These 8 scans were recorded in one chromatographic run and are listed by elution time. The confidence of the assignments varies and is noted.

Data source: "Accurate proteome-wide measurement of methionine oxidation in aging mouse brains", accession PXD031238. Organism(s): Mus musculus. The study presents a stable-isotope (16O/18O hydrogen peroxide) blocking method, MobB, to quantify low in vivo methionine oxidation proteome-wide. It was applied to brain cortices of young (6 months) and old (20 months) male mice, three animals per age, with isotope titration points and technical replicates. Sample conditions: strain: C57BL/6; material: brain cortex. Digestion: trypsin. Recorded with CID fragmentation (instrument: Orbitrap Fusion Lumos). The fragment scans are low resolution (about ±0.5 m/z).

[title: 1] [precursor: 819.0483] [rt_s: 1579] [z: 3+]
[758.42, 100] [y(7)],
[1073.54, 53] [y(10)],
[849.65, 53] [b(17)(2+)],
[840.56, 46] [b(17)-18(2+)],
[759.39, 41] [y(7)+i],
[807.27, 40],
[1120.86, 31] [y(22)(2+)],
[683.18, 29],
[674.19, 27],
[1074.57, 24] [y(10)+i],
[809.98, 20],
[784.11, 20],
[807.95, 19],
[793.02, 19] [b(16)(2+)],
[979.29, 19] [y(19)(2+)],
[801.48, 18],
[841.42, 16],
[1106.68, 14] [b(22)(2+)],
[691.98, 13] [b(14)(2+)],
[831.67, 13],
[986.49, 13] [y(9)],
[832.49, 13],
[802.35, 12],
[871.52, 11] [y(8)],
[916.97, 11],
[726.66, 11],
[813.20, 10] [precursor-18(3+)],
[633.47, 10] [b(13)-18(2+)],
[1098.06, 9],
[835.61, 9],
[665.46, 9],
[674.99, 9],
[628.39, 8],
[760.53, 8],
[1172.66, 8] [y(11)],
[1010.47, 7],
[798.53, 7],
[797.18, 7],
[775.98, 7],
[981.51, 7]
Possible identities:
  QSPAN[Deamidated]GHSSTNNSVSDLPSTTQPK (medium)
  QSPANGHSSTN[Deamidated]NSVSDLPSTTQPK (very low)
  QSPANGHSSTNN[Deamidated]SVSDLPSTTQPK (very low)
Localization is not certain.

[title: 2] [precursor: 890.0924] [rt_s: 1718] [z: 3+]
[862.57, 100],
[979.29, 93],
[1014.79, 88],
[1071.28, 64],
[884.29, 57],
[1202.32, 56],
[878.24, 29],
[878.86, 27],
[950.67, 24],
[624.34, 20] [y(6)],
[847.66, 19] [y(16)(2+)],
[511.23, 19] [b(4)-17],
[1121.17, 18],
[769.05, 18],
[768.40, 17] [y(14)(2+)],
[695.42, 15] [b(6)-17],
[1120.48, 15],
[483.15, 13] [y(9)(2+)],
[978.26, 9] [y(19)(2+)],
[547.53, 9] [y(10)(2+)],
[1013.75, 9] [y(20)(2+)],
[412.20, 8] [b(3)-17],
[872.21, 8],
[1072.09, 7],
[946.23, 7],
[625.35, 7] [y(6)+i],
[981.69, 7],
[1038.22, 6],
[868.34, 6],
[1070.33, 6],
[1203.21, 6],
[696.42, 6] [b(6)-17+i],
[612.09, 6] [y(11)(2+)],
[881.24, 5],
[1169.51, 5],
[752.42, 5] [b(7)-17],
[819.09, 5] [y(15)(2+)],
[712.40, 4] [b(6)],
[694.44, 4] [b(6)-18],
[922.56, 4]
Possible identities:
  QHYVLAGGM[Oxidation]GTPSEEEPSRPSPAPR selected as M+2 (fairly high)
Stretches of unproven order: Q1-L5, G7-M9, P12-E14, P17-R19, P20-R25

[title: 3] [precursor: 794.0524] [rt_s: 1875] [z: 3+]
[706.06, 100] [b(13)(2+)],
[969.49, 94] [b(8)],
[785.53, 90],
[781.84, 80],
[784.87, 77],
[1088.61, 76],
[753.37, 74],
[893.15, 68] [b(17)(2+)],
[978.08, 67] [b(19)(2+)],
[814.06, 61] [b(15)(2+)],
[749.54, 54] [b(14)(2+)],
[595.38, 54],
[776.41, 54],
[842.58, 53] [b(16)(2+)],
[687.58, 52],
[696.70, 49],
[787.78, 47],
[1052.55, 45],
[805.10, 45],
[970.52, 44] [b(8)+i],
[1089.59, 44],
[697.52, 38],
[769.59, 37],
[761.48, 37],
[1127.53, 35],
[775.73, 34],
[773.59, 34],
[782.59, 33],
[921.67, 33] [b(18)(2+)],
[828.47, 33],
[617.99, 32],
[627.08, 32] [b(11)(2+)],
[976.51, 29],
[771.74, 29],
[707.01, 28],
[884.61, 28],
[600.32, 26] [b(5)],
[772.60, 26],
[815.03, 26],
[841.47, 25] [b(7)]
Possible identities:
  REEGQLQQPSVSASEGTGLM[Oxidation]TR selected as M+3 (fairly high)
Stretches of unproven order: R1-Q5, L6-Q7, P9-V11, S12-A13, M20-R22

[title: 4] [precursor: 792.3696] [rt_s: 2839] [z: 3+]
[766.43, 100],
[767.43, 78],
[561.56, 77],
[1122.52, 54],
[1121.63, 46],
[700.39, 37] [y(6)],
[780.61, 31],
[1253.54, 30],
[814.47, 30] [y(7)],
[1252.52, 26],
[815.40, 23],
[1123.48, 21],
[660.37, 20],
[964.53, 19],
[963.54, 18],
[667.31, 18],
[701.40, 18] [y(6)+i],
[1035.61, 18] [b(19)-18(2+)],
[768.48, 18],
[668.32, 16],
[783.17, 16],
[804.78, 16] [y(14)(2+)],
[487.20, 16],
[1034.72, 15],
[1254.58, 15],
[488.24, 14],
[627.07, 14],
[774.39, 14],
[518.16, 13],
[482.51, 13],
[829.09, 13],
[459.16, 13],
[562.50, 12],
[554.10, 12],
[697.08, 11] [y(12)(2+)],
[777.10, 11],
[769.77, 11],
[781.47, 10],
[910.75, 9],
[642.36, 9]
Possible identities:
  SHSN[Deamidated]QLVTDC[Carbamidomethyl]ISAM[Oxidation]NPDTVLR (low)
  SHSNQLVTDC[Carbamidomethyl]ISAM[Oxidation]N[Deamidated]PDTVLR (very low)
  SHSNQ[Deamidated]LVTDC[Carbamidomethyl]ISAM[Oxidation]NPDTVLR (very low)
Localization is not certain.

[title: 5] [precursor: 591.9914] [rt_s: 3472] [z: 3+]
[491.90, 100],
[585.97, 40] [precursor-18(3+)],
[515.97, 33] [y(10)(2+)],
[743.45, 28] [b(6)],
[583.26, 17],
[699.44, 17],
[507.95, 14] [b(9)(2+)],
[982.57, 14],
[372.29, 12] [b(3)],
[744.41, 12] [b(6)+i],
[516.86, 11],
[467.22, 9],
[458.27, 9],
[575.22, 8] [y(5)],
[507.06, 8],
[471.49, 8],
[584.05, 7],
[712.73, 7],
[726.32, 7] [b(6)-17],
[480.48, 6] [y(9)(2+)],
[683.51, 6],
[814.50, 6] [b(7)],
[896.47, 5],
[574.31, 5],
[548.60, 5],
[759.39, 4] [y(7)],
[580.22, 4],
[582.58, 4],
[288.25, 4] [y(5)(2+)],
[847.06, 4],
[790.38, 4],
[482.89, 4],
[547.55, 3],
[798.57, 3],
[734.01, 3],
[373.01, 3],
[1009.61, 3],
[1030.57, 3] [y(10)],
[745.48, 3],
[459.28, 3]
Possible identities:
  ELEKENASLALSLVEK selected as M+1 (very low)

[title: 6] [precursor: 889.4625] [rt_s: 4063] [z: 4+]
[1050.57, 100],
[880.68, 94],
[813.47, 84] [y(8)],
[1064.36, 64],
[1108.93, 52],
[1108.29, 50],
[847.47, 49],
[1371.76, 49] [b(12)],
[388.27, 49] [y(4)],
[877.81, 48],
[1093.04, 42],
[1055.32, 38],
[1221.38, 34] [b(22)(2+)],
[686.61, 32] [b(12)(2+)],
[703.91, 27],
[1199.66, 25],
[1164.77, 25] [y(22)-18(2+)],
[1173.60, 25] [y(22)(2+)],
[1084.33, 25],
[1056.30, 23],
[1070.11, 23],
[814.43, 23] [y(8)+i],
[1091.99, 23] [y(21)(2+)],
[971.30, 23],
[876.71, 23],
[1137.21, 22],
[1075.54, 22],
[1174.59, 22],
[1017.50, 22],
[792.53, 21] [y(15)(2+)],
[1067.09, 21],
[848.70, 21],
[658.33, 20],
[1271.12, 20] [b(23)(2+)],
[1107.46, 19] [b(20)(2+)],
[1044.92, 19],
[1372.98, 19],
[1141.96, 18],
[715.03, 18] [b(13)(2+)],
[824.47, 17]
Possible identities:
  LITKPQNLNDAYGPPSNFLEIDVSNPQTVGVGR selected as M+1 (medium)
  LITKPQNLN[Deamidated]DAYGPPSNFLEIDVSNPQTVGVGR (very low)
  LITKPQN[Deamidated]LNDAYGPPSNFLEIDVSNPQTVGVGR (very low)

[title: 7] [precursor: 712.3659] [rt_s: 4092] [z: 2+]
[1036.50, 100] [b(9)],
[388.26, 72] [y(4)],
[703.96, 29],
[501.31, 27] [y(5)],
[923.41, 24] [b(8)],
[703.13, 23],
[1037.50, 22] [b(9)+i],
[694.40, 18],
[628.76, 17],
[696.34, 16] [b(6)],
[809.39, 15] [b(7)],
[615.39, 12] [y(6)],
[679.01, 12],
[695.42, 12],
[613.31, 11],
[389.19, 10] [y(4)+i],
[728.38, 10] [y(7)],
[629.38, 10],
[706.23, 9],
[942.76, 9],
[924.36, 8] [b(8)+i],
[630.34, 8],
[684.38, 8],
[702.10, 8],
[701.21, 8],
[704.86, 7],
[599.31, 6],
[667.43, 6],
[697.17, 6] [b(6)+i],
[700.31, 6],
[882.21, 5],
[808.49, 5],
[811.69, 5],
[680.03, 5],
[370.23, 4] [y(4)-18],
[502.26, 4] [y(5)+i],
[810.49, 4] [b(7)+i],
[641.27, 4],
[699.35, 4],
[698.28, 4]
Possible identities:
  VLGFC[Trioxidation]QLNLPSGK (very low)

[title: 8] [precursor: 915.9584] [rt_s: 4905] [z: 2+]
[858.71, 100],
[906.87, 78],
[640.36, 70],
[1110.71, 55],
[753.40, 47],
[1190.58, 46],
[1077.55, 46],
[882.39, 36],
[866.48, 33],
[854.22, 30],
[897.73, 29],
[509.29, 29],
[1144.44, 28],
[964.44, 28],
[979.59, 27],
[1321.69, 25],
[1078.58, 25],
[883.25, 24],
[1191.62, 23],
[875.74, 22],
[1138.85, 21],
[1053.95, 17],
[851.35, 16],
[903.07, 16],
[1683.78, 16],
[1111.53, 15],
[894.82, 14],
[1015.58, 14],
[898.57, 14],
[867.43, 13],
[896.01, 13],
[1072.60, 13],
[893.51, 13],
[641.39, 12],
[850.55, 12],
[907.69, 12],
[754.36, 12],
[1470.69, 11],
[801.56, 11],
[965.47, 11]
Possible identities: no confident match